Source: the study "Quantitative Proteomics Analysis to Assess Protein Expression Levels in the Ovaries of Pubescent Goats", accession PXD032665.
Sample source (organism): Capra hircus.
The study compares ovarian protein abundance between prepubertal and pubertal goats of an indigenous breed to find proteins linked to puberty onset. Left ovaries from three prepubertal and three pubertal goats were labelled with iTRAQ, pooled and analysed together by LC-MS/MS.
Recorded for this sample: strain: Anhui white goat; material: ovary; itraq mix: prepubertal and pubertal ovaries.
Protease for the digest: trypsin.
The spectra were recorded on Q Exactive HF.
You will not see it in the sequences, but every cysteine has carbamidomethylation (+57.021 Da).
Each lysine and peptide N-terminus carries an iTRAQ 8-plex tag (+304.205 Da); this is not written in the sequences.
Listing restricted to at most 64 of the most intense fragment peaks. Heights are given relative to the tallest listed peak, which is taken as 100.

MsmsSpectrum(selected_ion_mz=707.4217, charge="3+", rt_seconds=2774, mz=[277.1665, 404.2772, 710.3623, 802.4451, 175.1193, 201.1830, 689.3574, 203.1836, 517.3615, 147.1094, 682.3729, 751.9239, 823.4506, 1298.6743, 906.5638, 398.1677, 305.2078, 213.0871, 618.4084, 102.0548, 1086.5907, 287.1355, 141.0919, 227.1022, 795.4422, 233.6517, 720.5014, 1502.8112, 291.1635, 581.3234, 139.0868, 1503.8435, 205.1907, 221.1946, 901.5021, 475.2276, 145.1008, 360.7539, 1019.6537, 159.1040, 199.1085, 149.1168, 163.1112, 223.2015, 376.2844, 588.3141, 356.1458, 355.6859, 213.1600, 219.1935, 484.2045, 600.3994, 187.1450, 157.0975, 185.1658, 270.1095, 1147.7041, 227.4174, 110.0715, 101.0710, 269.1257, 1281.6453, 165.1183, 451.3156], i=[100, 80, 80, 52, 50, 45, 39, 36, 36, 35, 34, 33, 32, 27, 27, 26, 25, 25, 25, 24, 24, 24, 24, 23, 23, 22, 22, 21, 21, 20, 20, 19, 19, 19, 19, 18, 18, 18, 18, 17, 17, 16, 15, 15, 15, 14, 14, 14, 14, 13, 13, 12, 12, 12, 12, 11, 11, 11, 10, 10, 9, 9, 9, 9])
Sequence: VLTPEEQLADKLR [99%]
PTMs: only the fixed ones
Molecular formula: C80[13C]14H162N24[15N]2O28
Monoisotopic mass: 2119.2462 Da
Mass error: -1.4 ppm
Intensity explained: 30%
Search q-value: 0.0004
Order not fixed by the main ion series: P4-E6, A9-D10, K11-L12
Assignments: {"immonium Q": 101.07, "immonium E": 102.05, "y1": 175.12, "int(PEE)": 356.15, "y3²⁺": 360.75, "a1": 376.28, "b1": 404.28, "int(PEEQ)": 484.20, "b2": 517.36, "b3-H2O": 600.40, "b3": 618.41, "y3": 720.50, "y10²⁺": 751.92, "y11²⁺": 802.45, "y5": 906.56, "y6": 1019.65, "y7": 1147.70}